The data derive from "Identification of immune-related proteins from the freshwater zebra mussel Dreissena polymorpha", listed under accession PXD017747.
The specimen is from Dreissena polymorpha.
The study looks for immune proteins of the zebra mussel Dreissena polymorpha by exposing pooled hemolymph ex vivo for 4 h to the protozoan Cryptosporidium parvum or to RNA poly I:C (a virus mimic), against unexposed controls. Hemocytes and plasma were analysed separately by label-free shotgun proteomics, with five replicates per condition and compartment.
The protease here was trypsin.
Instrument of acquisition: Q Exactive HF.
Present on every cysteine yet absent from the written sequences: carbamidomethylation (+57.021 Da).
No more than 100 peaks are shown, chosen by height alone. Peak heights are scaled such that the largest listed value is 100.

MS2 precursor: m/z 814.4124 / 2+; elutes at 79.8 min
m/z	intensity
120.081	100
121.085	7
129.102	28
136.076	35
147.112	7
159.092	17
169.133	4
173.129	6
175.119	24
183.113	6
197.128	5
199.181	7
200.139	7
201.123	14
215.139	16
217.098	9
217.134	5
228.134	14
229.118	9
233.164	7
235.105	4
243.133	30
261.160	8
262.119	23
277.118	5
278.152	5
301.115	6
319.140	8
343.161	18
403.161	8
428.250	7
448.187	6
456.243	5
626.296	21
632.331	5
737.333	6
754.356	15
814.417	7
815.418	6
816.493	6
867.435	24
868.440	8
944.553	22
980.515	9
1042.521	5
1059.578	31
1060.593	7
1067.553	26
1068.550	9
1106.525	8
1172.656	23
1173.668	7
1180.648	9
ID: FNGELSLLQSNFMK - firm
Modified residues: none
Monoisotopic mass: 1626.8076 Da
Share of listed intensity explained: 44%
Source protein: C-type lectin domain-containing protein (DPMN_100978, A0A9D4LHW8)
Residues: 179-192
Observed mass: 1626.810 Da
Residues the ladder does not order: F1-N2, S10-F12
Assignments: y1 (147.11) | y2 (278.15) | y5 (626.30) | y6 (754.36) | y7 (867.44) | y8 (980.52) | y9 (1067.55) | y10 (1180.65) | b2 (262.12) | b3 (319.14) | b4 (448.19) | y1-H2O (129.10) | y6-NH3 (737.33) | internal NGE (301.12) | imm F (120.08) | imm F isotope (121.09) | y7 isotope (868.44) | y9 isotope (1068.55)